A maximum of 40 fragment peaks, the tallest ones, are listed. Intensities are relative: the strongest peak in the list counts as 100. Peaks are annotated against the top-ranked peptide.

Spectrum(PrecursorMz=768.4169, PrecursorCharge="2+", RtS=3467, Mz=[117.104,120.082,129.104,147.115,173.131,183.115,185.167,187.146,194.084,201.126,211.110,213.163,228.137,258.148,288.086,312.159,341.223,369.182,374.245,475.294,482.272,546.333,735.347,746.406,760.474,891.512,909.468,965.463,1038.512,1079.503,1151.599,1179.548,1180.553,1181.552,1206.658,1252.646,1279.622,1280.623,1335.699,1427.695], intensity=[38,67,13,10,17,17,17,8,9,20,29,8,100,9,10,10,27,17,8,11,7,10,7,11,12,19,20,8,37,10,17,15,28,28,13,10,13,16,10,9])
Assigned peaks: 201.126 b2, 891.512 y9, 183.115 b2-18, 173.131 a2, 1206.658 y12, 760.474 y8, 475.294 y5, 312.159 b3-18, 546.333 y6, 1335.699 y13, 374.245 y4
Peptide: VTESDIMTLATGGKI
Est. probability: 90%
Alternative assignments: none close
Molecular formula: C65H114N16O24S
Error: +18.2 ppm
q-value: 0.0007
Precursor neutral mass: 1534.819 Da

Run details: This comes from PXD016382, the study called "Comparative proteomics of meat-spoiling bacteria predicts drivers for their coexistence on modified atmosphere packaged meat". Sample details: material: bacterial cells; medium: meat simulation medium; time: exponential growth phase. The proteins underwent trypsin digestion. Spectra from Q Exactive HF-X, fragmentation method HCD.